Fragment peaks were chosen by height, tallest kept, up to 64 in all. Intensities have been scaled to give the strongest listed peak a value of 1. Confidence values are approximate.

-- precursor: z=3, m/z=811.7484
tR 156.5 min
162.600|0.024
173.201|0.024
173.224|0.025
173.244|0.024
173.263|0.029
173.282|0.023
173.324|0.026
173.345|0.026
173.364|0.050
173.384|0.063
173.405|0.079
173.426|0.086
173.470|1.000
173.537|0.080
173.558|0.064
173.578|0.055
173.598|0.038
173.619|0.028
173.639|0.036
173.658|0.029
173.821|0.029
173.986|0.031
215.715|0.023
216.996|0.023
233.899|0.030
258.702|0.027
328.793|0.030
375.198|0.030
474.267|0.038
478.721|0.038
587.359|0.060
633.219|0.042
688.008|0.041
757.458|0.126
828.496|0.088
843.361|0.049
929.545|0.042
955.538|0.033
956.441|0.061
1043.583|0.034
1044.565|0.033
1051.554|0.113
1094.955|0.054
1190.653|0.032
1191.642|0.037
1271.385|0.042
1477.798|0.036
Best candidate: M[+31.9898]EGPADPLISSLFNTAGILVEAR
Confidence: 85%
Other possibilities: other (prob. 15%)
Modified residues: dioxidation on M1
Chemical formula: C106H173N27O36S
Mass error: -1.0 ppm
Intensity explained: 21%
Cleavages seen: 11 of 22
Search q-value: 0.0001
Measured neutral mass: 2432.223 Da
Explained peaks:
- 375.198: y3
- 474.267: y4
- 587.359: y5
- 757.458: y7
- 828.496: y8
- 929.545: y9
- 1043.583: y10
- 1190.653: y11
- 1477.798: y14
- 633.219: b6
- 843.361: b8
- 956.441: b9

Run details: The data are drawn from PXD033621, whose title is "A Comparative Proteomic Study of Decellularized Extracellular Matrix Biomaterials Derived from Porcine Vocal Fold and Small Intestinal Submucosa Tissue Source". The biological source of the sample is Sus scrofa. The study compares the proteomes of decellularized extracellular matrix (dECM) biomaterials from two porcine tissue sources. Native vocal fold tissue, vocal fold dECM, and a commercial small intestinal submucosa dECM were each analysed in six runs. Protease: trypsin. Analysis was carried out on Orbitrap Fusion.